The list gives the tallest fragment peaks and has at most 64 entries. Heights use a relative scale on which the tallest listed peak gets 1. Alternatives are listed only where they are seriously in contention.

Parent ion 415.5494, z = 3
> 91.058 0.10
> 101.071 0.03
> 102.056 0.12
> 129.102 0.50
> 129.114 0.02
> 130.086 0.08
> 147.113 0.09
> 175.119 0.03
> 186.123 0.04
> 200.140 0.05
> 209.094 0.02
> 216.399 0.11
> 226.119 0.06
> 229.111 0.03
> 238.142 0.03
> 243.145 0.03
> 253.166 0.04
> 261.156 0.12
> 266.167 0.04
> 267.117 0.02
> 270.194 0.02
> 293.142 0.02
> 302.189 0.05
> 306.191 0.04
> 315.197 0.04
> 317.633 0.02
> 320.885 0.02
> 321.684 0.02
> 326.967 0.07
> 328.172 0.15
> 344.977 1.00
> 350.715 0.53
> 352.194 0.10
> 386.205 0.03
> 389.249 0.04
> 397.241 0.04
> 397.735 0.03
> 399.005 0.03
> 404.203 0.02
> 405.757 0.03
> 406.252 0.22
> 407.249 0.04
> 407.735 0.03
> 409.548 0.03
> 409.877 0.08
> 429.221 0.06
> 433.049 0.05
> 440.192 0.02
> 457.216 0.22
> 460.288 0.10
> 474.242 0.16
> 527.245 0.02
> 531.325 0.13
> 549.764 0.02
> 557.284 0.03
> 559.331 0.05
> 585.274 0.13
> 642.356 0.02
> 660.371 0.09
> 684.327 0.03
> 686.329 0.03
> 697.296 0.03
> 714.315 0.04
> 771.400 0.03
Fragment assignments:
  147.113 y1
  261.156 y2
  389.249 y3
  460.288 y4
  531.325 y5
  266.167 y5 2+
  660.371 y6
  328.172 b3
  457.216 b4
  229.111 b4 2+
  585.274 b5
  293.142 b5 2+
  714.315 b6
  549.764 b10 2+
  129.102 y1-H2O
  130.086 y1-NH3
  243.145 y2-H2O
  642.356 y6-H2O
  321.684 y6-H2O 2+
  771.400 y7-NH3
  386.205 y7-NH3 2+
  440.192 b4-NH3
  697.296 b6-NH3
  129.114 a1
  429.221 a4
  409.548 precursor-H2O 3+
  409.877 precursor-NH3 3+
  101.071 imm Q
  102.056 imm E
First choice: RGNEQEAAKNK
ID confidence: almost certain, 99%
Other contenders: n/a
Chemical formula: C49H85N19O19; Precursor error: -0.4 ppm; Cleavages seen: 8 of 10; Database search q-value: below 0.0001; Protein: Thyroid hormone receptor-associated protein 3 (Thrap3, Q569Z6); Species: Mus musculus; Observed mass: 1243.626 Da; Order taken from the database: R1-N3

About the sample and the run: The specimen is from Mus musculus. The sample: strain: NRAS-mutated mouse melanoma cells; material: cultured melanoma cells; medium: HAM F-12 with 10% fetal bovine serum; extract: anti-ARAF immunoprecipitation, on-bead tryptic digest. The enzyme used for digestion was trypsin. Mass spectrometer: Q Exactive HF-X. Fragmentation method: HCD.